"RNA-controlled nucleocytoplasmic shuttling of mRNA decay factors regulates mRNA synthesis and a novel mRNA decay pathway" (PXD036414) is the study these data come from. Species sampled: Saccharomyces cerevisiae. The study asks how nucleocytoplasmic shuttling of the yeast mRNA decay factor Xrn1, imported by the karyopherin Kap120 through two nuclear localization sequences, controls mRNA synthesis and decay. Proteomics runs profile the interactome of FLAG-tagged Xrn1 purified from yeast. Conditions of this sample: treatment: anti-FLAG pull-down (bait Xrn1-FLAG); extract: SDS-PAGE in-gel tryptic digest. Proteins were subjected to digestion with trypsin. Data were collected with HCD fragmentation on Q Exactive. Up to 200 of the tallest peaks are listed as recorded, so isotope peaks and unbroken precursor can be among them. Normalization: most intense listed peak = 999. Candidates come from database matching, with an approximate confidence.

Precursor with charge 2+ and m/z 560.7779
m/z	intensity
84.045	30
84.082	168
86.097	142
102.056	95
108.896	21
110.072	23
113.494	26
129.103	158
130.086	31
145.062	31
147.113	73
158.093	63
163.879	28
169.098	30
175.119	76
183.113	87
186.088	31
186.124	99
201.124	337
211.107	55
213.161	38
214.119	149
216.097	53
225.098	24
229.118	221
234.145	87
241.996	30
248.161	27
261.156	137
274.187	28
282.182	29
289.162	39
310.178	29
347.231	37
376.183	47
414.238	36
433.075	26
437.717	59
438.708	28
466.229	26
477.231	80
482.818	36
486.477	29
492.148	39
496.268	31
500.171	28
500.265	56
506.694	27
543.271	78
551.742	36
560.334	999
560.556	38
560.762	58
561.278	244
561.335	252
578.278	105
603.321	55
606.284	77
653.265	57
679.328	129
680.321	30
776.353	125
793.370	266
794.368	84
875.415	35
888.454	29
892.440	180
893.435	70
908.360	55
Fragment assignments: immonium E-H2O 84.045; immonium K-NH3 84.082; a1 102.056; y1-H2O 129.103; y1-NH3 130.086; y1 147.113; internal VN-CO 186.124; a2 201.124; b2-H2O 211.107; internal VN 214.119; internal NT 216.097; b2 229.118; y2 261.156; b3-H2O 310.178; y3 376.183; internal VVNT 414.238; y8-H2O^2 437.717; y4 477.231; y5 578.278; y6 679.328; y7 793.370; y7 13C 794.368; y8-NH3 875.415; y8 892.440
Putative peptide: EVVNTTTDNK
Estimated confidence: 0.99
Elemental formula: C45H77N13O20
Monoisotopic mass: 1119.5408 Da
Mass error: +0.4 ppm
Backbone bonds with an ion: 8 of 9
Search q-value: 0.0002
From protein: Periodic tryptophan protein 2 (PWP2, P25635)
Residues: 834-843
Protein's organism: Saccharomyces cerevisiae